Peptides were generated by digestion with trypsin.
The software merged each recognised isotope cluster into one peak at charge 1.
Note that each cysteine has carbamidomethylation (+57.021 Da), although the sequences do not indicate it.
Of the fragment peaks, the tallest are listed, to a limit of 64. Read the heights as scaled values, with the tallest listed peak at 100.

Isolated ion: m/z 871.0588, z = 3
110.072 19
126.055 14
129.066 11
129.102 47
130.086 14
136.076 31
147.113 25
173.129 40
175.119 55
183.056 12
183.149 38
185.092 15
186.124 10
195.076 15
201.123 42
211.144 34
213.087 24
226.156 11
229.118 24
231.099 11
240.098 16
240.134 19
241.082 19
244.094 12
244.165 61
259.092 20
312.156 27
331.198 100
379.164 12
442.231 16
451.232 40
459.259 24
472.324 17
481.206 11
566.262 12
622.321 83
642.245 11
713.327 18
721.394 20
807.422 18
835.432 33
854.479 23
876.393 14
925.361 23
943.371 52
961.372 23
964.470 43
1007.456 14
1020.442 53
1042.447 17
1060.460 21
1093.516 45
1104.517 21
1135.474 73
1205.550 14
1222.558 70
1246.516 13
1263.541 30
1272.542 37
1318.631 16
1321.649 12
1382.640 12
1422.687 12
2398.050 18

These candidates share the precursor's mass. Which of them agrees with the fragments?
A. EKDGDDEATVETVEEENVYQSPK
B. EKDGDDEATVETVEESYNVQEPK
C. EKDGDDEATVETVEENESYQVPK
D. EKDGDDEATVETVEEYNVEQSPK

Answer: A
Totals of matched b and y ions: 14 for A, 9 for B, 10 for C and 11 for D.

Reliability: 0.99
Peak annotations:
y1: 147.11
y2: 244.17
y3: 331.20
y4: 459.26
y5: 622.32
y6: 721.39
y7: 835.43
y8: 964.47
y9: 1093.52
y10: 1222.56
y11: 1321.65
y12: 1422.69
b9: 961.37
b10: 1060.46
y1-H2O: 129.10
y1-NH3: 130.09
y2-H2O: 226.16
y4-NH3: 442.23
y10-NH3: 1205.55
b2-H2O: 240.13
b6-H2O: 642.25
b9-H2O: 943.37
b10-H2O: 1042.45
b12-H2O: 1272.54
TV-CO internal: 173.13
SP internal: 185.09
TV internal: 201.12
ET-H2O internal: 213.09
VE internal: 229.12
ET internal: 231.10
EE-H2O internal: 241.08
EN internal: 244.09
EE internal: 259.09
YQS internal: 379.16
imm Y: 136.08